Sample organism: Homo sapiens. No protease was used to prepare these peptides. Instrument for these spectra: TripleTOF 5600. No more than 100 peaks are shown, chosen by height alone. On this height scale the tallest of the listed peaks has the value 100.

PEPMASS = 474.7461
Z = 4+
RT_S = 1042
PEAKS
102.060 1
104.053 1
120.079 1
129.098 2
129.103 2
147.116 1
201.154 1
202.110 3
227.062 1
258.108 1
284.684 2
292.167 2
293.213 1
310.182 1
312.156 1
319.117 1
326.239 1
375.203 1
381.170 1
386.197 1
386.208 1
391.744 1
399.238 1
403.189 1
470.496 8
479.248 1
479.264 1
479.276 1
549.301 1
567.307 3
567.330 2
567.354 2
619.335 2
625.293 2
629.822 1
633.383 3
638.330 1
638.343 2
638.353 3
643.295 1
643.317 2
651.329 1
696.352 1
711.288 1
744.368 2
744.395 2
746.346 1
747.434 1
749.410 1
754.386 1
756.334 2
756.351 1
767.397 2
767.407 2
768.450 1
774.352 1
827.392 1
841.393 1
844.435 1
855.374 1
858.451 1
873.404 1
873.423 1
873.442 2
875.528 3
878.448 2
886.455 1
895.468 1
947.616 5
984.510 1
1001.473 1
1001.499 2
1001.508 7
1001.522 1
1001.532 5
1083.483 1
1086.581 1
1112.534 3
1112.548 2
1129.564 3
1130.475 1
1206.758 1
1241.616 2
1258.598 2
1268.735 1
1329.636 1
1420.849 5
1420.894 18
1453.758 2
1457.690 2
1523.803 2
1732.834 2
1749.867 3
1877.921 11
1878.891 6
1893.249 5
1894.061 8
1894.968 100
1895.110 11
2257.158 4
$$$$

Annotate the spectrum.
147.116 is y1, 310.182 is y2, 567.307 is y4, 638.353 is y5, 767.397 is y6, 895.468 is y7, 1523.803 is y12, 386.197 is b6++, 1001.508 is b8, 1129.564 is b9, 1258.598 is b10, 629.822 is b10++, 1329.636 is b11, 1749.867 is b14, 129.103 is y1-H2O, 292.167 is y2-H2O, 549.301 is y4-H2O, 749.410 is y6-H2O, 375.203 is y6-H2O++, 878.448 is y7-NH3, 754.386 is b6-NH3, 984.510 is b8-NH3, 1112.534 is b9-NH3, 1241.616 is b10-NH3, 1732.834 is b14-NH3, 470.496 is parent-NH3++++, 104.053 is imm. M

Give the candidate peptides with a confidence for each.
1. KEDIERMVQEAEKYK (0.99)

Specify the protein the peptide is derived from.
Heat shock cognate 71 kDa protein (HSPA8, P11142), residues 512 to 526.

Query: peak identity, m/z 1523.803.
At m/z 1523.803 the ion is y12, which denotes the last 12 residues (IERMVQEAEKYK), charge 1+.

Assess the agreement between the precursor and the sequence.
The calculated m/z comes out at 474.7437, for an error of +5.0 ppm.

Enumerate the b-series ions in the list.
b6, b8, b9, b10, b11 and b14.